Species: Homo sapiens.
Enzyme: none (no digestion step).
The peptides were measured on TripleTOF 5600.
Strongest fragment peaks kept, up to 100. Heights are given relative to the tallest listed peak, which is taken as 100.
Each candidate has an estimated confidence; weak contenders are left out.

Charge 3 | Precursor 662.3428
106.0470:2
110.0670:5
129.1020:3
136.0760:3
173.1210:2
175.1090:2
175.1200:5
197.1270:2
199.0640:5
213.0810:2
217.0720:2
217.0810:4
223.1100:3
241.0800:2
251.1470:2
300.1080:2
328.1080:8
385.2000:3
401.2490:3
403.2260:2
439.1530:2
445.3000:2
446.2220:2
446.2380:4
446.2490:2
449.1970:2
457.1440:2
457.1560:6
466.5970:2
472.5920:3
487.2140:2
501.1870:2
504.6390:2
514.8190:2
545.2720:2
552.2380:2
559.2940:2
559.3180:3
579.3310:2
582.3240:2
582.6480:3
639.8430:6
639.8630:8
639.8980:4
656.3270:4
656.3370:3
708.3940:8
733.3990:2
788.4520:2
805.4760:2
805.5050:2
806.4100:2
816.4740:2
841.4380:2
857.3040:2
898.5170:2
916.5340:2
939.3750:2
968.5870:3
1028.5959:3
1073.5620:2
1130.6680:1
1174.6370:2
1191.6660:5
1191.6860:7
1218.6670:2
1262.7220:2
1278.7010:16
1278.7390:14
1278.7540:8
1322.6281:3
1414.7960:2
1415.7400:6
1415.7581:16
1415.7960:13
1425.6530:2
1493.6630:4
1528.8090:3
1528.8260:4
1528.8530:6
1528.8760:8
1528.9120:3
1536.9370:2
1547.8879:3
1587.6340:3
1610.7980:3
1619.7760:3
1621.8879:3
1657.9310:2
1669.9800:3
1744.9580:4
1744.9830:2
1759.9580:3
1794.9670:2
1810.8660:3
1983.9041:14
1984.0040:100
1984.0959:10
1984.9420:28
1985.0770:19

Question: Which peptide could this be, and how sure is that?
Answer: (-17.03)-QESELHSYLSRLIAAER
Confidence in the match: 0.99

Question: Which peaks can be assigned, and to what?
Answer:
175.1200 → y1 +R
446.2380 → y4 +AAE
559.3180 → y5 +I
1028.5959 → y9
514.8190 → y9 2+
1191.6860 → y10 +Y
1278.7010 → y11 +S
639.8630 → y11 2+
1415.7581 → y12 +H
708.3940 → y12 2+
1528.8530 → y13 +L
1657.9310 → y14 +E
1744.9580 → y15 +S
582.3240 → y15 3+
241.0800 → b2 +(-17.03)-QE
328.1080 → b3 +S
457.1560 → b4 +E
1610.7980 → b14
841.4380 → b15 2+ +A
1810.8660 → b16 +E
898.5170 → y8-NH3
1174.6370 → y10-NH3
439.1530 → b4-H2O
552.2380 → b5-H2O
939.3750 → b8-H2O
213.0810 → a2
300.1080 → a3
656.3370 → precursor-H2O 3+
136.0760 → imm. Y